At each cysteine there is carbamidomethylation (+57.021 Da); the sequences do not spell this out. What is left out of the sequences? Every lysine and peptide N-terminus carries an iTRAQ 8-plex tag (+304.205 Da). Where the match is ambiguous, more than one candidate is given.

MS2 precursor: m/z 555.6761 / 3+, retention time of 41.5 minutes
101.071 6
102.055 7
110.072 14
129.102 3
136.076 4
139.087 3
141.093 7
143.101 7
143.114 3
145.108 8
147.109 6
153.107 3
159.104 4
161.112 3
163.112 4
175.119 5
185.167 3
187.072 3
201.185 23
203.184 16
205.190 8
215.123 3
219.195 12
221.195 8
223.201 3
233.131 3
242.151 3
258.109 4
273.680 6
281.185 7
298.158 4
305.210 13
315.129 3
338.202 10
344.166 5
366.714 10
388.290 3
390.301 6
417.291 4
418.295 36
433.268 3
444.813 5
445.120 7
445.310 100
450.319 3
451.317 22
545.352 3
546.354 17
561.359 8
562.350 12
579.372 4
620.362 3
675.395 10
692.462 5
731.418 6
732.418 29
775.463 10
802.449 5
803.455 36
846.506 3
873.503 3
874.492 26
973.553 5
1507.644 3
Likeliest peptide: IQEGAAVLQK
Chance of being right: 99%
Runners-up: -
Formula: C60[13C]14H129N19[15N]2O21 | Precursor mass error: -1.1 ppm | Bonds covered: 9 of 9 | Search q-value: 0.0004 | Protein: ADP-ribosylation factor 4 (Arf4, P61751) | Location: 100-109 | Observed mass: 1664.006 Da | Residues whose order the peaks leave open: none
Ions assigned: y1 451.317, y2 579.372, y3 692.462, b1 418.295, b2 546.354, b3 675.395, b4 732.418, b5 803.455, b6 874.492, b7 973.553, y2-H2O 561.359, y2-NH3 562.350, a1 390.301, a5 775.463, a6 846.506, internal AAV 242.151, internal EGA 258.109, internal QEG 315.129, immonium Q 101.071, immonium E 102.055, cleaved tag 305.210

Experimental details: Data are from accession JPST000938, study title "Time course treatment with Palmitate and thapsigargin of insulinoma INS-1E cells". Source organism: Rattus rattus. Conditions of this sample: material: INS-1E insulinoma cells; strain: INS-1E. enzyme=trypsin. Measured on LTQ Orbitrap Velos (HCD).